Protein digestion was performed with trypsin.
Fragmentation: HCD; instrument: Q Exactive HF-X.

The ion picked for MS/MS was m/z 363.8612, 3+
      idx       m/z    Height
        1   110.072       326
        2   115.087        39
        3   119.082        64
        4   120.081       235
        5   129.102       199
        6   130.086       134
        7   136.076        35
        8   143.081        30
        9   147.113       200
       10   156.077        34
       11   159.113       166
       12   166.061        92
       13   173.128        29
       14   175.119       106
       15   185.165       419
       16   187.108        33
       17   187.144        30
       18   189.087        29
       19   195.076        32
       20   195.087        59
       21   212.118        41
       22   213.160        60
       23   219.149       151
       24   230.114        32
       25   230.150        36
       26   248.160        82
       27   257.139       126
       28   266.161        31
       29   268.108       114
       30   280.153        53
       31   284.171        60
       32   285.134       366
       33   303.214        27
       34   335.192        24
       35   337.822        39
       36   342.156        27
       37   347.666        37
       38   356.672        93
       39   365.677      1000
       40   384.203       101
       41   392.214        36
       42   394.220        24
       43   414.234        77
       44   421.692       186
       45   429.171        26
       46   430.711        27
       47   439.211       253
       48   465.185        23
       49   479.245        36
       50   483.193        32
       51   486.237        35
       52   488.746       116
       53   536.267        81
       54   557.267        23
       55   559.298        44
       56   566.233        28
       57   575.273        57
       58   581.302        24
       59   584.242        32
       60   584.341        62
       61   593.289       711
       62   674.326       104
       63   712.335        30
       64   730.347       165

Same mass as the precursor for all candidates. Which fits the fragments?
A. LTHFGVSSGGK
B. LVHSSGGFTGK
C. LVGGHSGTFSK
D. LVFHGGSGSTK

Choice D, LVFHGGSGSTK.

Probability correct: 0.99
Explained peaks: 110.072: Imm-H; 120.081: Imm-F; 129.102: y1-H2O+; 130.086: y1-NH3+; 147.113: y1+; 185.165: a2+; 189.087: internal-ST; 195.087: internal-HG; 213.160: b2+; 230.150: y2-H2O+; 248.160: y2+; 257.139: internal-FH-CO; 285.134: internal-FH; 335.192: y3+; 342.156: internal-FHG; 356.672: y8-H2O++; 365.677: y8++; 384.203: internal-VFH; 392.214: y4+; 439.211: y9++; 479.245: y5+; 488.746: y10++; 536.267: y6+; 575.273: y7-H2O+; 593.289: y7+; 712.335: y8-H2O+; 730.347: y8+